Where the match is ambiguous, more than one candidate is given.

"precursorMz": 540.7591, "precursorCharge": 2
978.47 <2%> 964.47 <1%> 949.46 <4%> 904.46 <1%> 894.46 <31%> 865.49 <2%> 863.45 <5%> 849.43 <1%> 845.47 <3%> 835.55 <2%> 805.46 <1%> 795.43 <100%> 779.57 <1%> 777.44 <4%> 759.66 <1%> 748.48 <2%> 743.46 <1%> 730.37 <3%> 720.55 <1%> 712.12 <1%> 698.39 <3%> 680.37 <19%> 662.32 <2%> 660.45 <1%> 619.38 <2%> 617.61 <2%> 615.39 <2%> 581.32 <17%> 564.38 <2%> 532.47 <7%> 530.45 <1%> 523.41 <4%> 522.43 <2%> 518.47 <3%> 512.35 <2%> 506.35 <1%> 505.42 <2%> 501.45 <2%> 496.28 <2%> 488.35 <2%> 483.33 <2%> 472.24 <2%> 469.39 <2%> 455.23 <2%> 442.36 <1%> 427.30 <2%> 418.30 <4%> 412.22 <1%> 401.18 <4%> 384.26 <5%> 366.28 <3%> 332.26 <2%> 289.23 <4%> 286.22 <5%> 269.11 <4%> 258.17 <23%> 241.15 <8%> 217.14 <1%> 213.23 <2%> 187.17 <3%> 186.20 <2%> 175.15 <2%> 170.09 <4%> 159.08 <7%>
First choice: WVDVYENR
Confidence in the match: secure, 99%
PTMs: none | Mass error: +0.0 ppm | Bonds covered: 6 of 7 | Observed mass: 1079.504 Da | Residues whose order the peaks leave open: N7-R8
Peak annotations:
ion	m/z
a(2)	258.17
b(2)	286.22
y(2)	289.23
y(3)	418.30
y(4)-NH3	564.38
y(4)	581.32
y(5)	680.37
y(6)-H2O	777.44
y(6)	795.43
y(7)	894.46

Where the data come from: Sample details: run type: fraction series; organism: Candidatus Nanohaloarchaeum antarcticus with Halorubrum lacusprofundi (enrichment co-culture); material: cells (whole cell protein extract); extract: SDS-PAGE gel slice, in-gel trypsin digest; fraction: gel slice 95-175 kDa. The proteins had been digested by trypsin. Note that the instrument was Orbitrap Fusion Lumos. Expect fragment mass errors of up to 0.5 m/z.